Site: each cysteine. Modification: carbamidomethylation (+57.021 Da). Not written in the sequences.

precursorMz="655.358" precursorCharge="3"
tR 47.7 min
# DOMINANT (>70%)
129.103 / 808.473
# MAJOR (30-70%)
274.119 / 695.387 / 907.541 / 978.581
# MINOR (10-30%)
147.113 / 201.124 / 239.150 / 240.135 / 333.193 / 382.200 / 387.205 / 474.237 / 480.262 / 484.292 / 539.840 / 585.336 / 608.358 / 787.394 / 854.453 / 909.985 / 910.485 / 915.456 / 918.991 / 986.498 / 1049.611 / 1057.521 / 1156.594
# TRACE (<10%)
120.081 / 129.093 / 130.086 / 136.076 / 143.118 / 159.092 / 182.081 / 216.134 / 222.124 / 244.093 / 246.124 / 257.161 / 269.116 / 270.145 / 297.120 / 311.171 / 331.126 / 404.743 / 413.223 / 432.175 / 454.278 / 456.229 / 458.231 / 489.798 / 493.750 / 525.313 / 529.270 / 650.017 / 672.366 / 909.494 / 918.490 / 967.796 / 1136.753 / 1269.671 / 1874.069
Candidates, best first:
#1 KQGGITSDQAAVISKFWK	confident, 99%
Molecular formula: C89H142N24O26; Matched intensity: 77%; Bond coverage: 15 of 17; Protein match: COMM domain-containing protein 1 (COMMD1, Q8N668); Residues whose order the peaks leave open: G3-I5
Marked peaks: 147.113 -> y1, 333.193 -> y2, 480.262 -> y3, 608.358 -> y4, 695.387 -> y5, 808.473 -> y6, 404.743 -> y6^2+, 907.541 -> y7, 454.278 -> y7^2+, 978.581 -> y8, 489.798 -> y8^2+, 1049.611 -> y9, 525.313 -> y9^2+, 854.453 -> y16^2+, 918.490 -> y17^2+, 257.161 -> b2, 484.292 -> b5, 585.336 -> b6, 672.366 -> b7, 787.394 -> b8, 915.456 -> b9, 458.231 -> b9^2+, 986.498 -> b10, 493.750 -> b10^2+, 1057.521 -> b11, 529.270 -> b11^2+, 1156.594 -> b12, 1269.671 -> b13, 909.494 -> b17^2+, 129.103 -> y1-18, 130.086 -> y1-17, 909.985 -> y17-17^2+, 239.150 -> b2-18, 240.135 -> b2-17, 120.081 -> b2-18^2+, 201.124 -> internal-IS, 216.134 -> internal-SK, 244.093 -> internal-DQ, 331.126 -> internal-SDQ, 432.175 -> internal-TSDQ, 159.092 -> immonium W, 910.485 -> y17-17^2+ isotope

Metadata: The sample material stems from Homo sapiens. Proteins were subjected to digestion with trypsin. Acquired with HCD fragmentation.